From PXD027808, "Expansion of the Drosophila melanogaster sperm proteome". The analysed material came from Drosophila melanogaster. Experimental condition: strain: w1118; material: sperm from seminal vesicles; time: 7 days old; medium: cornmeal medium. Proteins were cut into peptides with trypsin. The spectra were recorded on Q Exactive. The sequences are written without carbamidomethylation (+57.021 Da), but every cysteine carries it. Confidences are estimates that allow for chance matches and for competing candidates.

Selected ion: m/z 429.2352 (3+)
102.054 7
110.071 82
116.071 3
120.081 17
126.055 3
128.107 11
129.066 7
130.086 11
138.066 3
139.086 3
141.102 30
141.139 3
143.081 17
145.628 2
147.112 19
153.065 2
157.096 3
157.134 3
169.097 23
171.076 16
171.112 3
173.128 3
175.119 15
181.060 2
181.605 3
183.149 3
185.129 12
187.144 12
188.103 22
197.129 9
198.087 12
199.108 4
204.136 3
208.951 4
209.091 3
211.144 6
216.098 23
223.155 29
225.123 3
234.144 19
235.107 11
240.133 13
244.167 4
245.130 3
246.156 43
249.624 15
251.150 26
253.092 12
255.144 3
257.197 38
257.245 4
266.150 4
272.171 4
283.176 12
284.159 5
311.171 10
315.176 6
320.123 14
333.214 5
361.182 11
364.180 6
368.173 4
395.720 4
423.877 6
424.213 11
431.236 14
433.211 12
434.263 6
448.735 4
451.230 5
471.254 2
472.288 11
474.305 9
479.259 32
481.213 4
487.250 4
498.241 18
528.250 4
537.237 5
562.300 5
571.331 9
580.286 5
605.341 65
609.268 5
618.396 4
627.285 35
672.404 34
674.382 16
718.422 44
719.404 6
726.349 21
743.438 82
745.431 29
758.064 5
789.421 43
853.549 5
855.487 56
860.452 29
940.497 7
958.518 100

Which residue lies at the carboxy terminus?
K, that is, lysine.

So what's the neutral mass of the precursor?
It comes to 1284.684 Da, via (m/z − 1.00728) × 3.

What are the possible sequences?
- NTLPAAFHTVSK (confidence 99%)

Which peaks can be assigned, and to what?
110.071 (immonium H); 120.081 (immonium F); 130.086 (y1-17); 147.112 (y1); 188.103 (a2); 198.087 (b2-18); 216.098 (b2); 234.144 (y2); 240.133 (int. PAA); 311.171 (b3-18); 333.214 (y3); 434.263 (y4); 479.259 (y9^2); 571.331 (y5); 789.421 (y7); 860.452 (y8); 940.497 (y9-17)
Probable second peptide in the scan: KDFGLVEHDAR (3+, m/z 429.55): 175.119 (y1); 246.156 (y2); 361.182 (y3); 498.241 (y4); 627.285 (y5); 726.349 (y6)